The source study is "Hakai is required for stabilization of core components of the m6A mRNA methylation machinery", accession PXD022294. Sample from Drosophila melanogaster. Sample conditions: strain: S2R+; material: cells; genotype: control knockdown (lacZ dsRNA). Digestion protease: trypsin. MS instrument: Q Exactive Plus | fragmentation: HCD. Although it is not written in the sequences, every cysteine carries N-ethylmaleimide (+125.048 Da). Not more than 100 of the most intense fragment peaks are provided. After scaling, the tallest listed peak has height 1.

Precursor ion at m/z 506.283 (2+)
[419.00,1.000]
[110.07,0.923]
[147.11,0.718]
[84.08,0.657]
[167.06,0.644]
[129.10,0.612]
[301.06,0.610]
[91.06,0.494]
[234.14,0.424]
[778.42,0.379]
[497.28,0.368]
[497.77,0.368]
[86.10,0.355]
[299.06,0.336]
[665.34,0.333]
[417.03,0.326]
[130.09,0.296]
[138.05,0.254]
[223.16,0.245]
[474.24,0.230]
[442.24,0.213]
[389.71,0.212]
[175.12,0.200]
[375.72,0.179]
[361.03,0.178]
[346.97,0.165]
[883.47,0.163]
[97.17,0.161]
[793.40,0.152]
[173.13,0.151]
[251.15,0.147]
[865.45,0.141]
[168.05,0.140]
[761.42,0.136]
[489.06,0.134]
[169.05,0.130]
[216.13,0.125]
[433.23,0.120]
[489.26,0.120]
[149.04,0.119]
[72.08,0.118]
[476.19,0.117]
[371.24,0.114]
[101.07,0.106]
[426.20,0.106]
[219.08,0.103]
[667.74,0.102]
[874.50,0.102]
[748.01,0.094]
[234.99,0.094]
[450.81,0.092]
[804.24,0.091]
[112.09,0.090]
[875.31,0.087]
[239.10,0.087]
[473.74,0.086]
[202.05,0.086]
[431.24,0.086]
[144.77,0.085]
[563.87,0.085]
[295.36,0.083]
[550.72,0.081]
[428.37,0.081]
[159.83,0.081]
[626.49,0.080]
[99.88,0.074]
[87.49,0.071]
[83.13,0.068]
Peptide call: HLREELSK
Probability: 0.98
Chemical formula: C43H74N14O14
Calculated monoisotopic mass: 1010.5509 Da
Cleavages seen: 5 of 7
Residues the ladder does not order: R3-E5
Peaks accounted for: 147.11 is y1 +K; 234.14 is y2 +S; 761.42 is y6; 874.50 is y7 +L; 251.15 is b2 +HL; 665.34 is b5 +REE; 778.42 is b6 +L; 389.71 is b6^2; 865.45 is b7 +S; 433.23 is b7^2; 129.10 is y1-H2O; 130.09 is y1-NH3; 216.13 is y2-H2O; 223.16 is a2; 497.28 is parent-H2O^2; 497.77 is parent-NH3^2; 84.08 is imm(K-NH3); 86.10 is imm(L/I); 110.07 is imm(H); 112.09 is imm(R-NH3)